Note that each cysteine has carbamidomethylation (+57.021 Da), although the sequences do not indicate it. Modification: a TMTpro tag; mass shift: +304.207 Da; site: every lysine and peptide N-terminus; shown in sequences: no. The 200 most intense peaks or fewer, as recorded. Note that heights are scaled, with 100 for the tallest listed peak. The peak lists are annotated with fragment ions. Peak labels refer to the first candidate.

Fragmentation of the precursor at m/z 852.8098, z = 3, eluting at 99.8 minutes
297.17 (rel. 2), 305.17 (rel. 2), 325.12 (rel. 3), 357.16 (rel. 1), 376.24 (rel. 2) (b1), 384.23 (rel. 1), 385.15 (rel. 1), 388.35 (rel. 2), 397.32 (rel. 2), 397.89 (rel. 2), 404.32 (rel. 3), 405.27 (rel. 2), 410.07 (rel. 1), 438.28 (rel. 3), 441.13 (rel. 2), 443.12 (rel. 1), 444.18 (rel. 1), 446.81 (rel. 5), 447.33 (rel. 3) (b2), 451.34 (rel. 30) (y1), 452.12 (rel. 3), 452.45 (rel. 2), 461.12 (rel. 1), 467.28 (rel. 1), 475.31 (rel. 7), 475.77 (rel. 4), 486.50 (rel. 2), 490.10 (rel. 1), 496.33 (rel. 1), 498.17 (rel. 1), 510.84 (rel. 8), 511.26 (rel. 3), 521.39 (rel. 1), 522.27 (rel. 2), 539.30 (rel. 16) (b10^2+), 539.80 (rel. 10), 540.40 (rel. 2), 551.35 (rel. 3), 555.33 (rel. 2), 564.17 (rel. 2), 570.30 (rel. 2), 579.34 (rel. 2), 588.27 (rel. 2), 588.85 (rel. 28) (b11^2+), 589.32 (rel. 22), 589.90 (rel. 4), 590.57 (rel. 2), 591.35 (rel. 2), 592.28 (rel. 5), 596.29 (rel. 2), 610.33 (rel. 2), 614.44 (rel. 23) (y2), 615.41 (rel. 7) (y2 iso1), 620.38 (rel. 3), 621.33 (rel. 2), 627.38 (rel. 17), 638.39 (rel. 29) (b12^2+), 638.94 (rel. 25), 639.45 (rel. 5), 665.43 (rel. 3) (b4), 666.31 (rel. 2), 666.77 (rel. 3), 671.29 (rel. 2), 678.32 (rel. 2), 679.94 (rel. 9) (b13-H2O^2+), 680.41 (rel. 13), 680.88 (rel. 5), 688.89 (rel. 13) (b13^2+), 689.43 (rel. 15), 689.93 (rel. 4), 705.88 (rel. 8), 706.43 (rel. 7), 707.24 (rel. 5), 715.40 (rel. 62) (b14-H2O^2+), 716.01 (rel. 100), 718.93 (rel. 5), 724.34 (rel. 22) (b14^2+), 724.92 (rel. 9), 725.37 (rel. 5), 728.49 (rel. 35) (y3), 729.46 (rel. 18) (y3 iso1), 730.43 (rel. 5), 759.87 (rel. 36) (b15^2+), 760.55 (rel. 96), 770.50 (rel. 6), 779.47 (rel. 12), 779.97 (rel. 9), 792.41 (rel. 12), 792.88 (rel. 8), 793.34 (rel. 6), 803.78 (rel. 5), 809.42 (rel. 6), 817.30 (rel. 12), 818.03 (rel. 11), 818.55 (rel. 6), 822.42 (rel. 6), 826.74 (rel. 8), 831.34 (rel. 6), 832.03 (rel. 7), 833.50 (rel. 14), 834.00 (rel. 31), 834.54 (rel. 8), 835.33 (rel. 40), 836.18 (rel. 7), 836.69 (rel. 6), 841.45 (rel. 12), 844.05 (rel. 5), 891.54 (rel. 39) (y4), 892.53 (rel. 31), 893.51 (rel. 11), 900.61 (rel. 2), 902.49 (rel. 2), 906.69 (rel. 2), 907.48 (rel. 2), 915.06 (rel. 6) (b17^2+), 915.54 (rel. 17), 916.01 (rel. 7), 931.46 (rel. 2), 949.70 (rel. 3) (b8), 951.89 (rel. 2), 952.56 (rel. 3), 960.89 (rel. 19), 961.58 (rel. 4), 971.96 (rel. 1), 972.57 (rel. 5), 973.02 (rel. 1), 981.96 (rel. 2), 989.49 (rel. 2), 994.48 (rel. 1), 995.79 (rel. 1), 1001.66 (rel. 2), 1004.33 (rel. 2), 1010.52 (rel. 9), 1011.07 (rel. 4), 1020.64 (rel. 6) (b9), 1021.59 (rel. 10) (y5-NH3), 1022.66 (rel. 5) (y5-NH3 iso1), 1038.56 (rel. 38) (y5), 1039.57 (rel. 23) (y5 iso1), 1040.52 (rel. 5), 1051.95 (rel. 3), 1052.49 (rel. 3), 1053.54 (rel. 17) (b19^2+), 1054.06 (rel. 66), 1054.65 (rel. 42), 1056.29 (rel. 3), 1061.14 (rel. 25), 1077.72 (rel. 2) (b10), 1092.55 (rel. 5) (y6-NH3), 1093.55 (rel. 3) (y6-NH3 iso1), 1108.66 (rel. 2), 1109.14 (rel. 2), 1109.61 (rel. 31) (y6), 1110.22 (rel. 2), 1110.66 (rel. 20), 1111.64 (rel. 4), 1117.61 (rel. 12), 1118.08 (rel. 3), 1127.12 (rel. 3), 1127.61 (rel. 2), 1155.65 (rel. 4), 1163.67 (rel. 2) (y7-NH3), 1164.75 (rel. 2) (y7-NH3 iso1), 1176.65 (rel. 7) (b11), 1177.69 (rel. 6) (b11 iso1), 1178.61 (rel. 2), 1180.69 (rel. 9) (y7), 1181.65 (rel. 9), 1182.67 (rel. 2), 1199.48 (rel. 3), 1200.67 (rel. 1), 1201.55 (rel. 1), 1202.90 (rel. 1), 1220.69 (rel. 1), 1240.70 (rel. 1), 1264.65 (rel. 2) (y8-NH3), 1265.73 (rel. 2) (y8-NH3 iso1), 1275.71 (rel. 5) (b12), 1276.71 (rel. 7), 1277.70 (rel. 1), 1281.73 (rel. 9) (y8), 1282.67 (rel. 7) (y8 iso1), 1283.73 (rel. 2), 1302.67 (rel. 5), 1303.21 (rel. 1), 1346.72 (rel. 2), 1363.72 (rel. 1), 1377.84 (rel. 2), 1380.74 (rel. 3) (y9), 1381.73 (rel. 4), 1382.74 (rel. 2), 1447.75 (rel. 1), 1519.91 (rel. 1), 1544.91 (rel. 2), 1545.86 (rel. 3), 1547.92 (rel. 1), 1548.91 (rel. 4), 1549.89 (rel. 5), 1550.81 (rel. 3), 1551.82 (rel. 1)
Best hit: AAAFGAVGAGVVTAAFYNYK (99%)
Modifications: only the fixed ones; Chemical formula: C108[13C]14H184N24[15N]4O31; Theoretical neutral mass: 2555.4033 Da; Intensity explained: 34%; Bond coverage: 15 of 19; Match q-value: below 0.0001; Neutral mass: 2555.408 Da; Stretches of unproven order: A3-F4, G5-G8

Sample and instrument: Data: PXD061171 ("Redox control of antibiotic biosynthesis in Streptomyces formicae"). Sampled organism(s): Streptomyces formicae. Conditions of this sample: material: whole-cell biomass; medium: SFM agar; time: 5 days growth. Digestion of the proteins employed trypsin. Spectra from Orbitrap Eclipse, fragmentation method CID. MS2 resolution: low (0.5 m/z tolerance).